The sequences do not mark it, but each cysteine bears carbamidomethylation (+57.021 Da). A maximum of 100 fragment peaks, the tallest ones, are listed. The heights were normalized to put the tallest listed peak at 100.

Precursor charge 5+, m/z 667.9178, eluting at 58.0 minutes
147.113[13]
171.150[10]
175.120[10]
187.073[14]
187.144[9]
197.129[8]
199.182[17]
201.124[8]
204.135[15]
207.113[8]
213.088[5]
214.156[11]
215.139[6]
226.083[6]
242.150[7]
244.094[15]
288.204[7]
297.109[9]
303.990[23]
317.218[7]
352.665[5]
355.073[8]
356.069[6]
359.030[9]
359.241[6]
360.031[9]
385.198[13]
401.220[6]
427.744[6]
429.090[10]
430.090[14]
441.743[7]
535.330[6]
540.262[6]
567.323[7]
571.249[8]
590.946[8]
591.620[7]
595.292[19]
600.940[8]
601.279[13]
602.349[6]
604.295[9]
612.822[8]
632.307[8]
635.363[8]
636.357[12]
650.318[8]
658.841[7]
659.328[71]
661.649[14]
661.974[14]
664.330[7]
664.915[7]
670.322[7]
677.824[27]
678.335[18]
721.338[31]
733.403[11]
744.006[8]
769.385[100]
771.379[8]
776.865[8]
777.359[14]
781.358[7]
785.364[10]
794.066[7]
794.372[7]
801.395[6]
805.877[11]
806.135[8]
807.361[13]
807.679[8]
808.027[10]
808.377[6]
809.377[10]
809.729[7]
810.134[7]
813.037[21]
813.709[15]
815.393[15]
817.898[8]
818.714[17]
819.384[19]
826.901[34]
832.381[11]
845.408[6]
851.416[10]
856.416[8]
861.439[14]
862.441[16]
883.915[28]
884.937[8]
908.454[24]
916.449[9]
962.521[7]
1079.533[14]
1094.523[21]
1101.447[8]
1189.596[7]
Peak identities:
y1: 147.113
a2: 171.150
y2: 204.135
y3: 317.218
b7++: 385.198
y7++: 401.220
b8++: 441.743
y5: 535.330
y9++: 540.262
b5: 567.323
y10-H2O++: 595.292
y10++: 604.295
b11++: 612.822
b17+++: 632.307
b6-H2O: 636.357
y11++: 677.824
y12++: 721.338
b7: 769.385
y13-NH3++: 776.865
y13++: 785.364
b21+++: 807.361
b15-H2O++: 817.898
y21+++: 818.714
b15++: 826.901
b16++: 883.915
y8: 916.449
y9: 1079.533
Matches:
1) VVRPDSDLGERP[Oxidation]AEDNQSFQYDHEAFLGK, 0.70
Neutral mass: 3334.553 Da

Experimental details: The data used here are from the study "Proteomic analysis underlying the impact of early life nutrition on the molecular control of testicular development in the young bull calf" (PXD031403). Sample source (organism): Bos taurus. Recorded for this sample: material: testes parenchyma. Digestion was done with trypsin. The instrument was Q Exactive, and the fragmentation method was HCD.